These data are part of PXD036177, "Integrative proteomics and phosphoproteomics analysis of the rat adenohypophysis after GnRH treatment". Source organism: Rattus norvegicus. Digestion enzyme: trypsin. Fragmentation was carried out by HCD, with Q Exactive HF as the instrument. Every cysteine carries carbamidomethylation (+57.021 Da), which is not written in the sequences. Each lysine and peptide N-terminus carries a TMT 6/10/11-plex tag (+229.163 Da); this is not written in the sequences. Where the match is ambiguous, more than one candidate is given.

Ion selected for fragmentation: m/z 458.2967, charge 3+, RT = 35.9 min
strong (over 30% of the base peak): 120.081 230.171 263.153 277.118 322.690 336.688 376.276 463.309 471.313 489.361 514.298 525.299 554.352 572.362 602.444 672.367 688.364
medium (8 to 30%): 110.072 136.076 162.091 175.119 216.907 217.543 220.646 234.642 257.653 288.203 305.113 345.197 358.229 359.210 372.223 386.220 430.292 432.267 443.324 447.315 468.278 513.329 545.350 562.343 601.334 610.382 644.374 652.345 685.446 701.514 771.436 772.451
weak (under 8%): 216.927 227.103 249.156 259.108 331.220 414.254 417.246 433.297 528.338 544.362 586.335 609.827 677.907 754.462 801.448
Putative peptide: THGFVILK
Estimated confidence: near certain, 99%
Other possibilities: none in contention
Chemical formula: C60[13C]8H111N13[15N]2O14
Error: +2.8 ppm
Matched intensity: 45%
Cleavages seen: 7 of 7
From protein: Receptor-interacting serine/threonine-protein kinase 1 (Ripk1, A6J7H3)
Position in protein: 38-45
Taxon: Rattus norvegicus
Residues the ladder does not order: none
Ion assignments:
  110.072 H immonium
  120.081 F immonium
  230.171 tag ion
  234.642 b2++
  263.153 b3++
  331.220 b1
  336.688 b4++
  376.276 y1
  386.220 b5++
  468.278 b2
  489.361 y2
  525.299 b3
  602.444 y3
  644.374 a4
  672.367 b4
  701.514 y4
  771.436 b5
Further peaks fit a co-eluting peptide: GALTLSSPEIR, charge 3, m/z 458.27; its peaks: y1 175.119, y2 288.203, b2 358.229, y3 417.246, b3 471.313, y4 514.298, b4 572.362, y5 601.334, b5 685.446, y6 688.364, y7 801.448